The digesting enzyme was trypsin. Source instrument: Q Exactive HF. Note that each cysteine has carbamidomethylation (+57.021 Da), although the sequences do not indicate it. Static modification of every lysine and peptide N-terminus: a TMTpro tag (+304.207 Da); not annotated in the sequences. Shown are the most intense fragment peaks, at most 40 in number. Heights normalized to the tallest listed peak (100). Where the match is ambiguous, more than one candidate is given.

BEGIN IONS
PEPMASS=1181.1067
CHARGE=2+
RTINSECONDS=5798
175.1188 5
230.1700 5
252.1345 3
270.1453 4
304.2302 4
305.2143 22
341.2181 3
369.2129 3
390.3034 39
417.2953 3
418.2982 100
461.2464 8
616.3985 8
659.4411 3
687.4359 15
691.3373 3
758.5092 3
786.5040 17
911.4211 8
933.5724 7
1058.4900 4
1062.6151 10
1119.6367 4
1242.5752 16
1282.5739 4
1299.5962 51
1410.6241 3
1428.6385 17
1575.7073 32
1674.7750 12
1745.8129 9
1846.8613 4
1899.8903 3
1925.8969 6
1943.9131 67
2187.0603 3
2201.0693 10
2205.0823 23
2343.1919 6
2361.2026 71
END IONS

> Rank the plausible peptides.
LPTAVFEGPSFGYTEQSAR
Assignment confidence: firm
Other candidates: nothing close

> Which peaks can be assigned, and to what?
175.1188 → y1 +R
461.2464 → y4 +QSA
691.3373 → y6 +TE
911.4211 → y8 +GY
1058.4900 → y9 +F
1242.5752 → y11 +PS
1299.5962 → y12 +G
1428.6385 → y13 +E
1575.7073 → y14 +F
1674.7750 → y15 +V
1745.8129 → y16 +A
1846.8613 → y17 +T
1943.9131 → y18 +P
418.2982 → b1 +L
616.3985 → b3 +PT
687.4359 → b4 +A
786.5040 → b5 +V
933.5724 → b6 +F
1062.6151 → b7 +E
1119.6367 → b8 +G
1282.5739 → y12-NH3
1410.6241 → y13-H2O
1925.8969 → y18-H2O
390.3034 → a1
659.4411 → a4
758.5092 → a5
2361.2026 → precursor
252.1345 → internal-PTA-H2O
270.1453 → internal-PTA
369.2129 → internal-PTAV
305.2143 → tag ion

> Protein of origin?
Dystrobrevin, alpha (Dtna, A0A8I6AQU5), residues 177 to 195.

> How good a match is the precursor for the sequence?
Against the calculated m/z of 1181.1059, the error is +0.6 ppm.